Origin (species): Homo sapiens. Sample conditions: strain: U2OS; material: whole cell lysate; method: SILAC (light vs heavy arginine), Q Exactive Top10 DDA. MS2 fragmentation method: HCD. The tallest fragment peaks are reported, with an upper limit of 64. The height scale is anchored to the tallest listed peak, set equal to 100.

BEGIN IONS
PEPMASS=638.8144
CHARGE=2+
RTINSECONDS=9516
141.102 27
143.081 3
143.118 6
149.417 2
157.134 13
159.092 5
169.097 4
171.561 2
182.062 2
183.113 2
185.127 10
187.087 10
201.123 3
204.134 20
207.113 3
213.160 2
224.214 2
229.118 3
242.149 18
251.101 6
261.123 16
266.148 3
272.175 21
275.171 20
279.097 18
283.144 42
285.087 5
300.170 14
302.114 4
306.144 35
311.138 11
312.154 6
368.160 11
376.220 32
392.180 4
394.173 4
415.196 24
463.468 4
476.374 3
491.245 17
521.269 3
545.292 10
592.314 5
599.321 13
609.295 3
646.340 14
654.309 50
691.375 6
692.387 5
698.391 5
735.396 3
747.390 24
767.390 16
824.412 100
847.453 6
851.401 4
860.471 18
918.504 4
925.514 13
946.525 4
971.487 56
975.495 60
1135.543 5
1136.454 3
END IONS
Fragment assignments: y2 (204.134) | y3 (275.171) | y4 (376.220) | y5 (491.245) | y6 (654.309) | y7 (767.390) | y8 (824.412) | y9 (971.487) | b2 (143.081) | b3 (306.144) | internal YD-CO (251.101) | internal YD (279.097) | internal YF-CO (283.144) | internal YF (311.138) | internal YFG (368.160) | internal IYD (392.180)
Candidate: AAYFGIYDTAKG
Estimated confidence: 99%
Modifications: none; Elemental formula: C60H85N13O18; Monoisotopic mass: 1275.6136 Da; Error: +0.5 ppm; Bond coverage: 9 of 11; Protein: ADP/ATP translocase 2 (SLC25A5, P05141); Taxon: Homo sapiens; Measured neutral mass: 1275.614 Da; Residues the ladder does not order: K11-G12